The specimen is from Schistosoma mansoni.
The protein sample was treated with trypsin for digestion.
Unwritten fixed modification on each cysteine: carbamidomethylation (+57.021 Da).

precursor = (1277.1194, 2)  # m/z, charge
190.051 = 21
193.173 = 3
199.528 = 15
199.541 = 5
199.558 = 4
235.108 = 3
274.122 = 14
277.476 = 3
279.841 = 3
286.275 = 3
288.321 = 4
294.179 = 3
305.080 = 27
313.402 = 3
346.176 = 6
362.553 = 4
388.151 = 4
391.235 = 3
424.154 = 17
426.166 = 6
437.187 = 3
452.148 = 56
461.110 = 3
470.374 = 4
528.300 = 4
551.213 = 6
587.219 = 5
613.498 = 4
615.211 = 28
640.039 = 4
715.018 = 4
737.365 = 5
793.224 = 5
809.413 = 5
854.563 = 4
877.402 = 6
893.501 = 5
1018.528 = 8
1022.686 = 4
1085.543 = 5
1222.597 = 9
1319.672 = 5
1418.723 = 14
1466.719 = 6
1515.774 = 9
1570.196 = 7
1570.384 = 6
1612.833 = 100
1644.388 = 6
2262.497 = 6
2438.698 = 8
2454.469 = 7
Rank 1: [Acetyl]-M[Oxidation]DFYINVPPPVHYLDVTEAFK
Reliability: near certain, 99%
Molecular formula: C121H173N25O34S
Mass error: -2.2 ppm
Intensity explained: 64%
Cleavages seen: 11 of 20
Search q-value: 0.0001
Source protein: Dipeptidyl peptidase 3 (G4VG40)
Neutral mass: 2552.224 Da
Stretches of unproven order: I5-V7, P10-V11, Y13-L14, D15-A19, F20-K21
Peak identities: 294.179 -> y2; 809.413 -> y7; 1085.543 -> y9; 1222.597 -> y10; 1418.723 -> y12; 1515.774 -> y13; 1612.833 -> y14; 190.051 -> b1; 305.080 -> b2; 452.148 -> b3; 615.211 -> b4; 388.151 -> b3-CH4SO; 551.213 -> b4-CH4SO; 877.402 -> b7-CH4SO; 424.154 -> a3; 391.235 -> internal-VPPP; 426.166 -> internal-DFY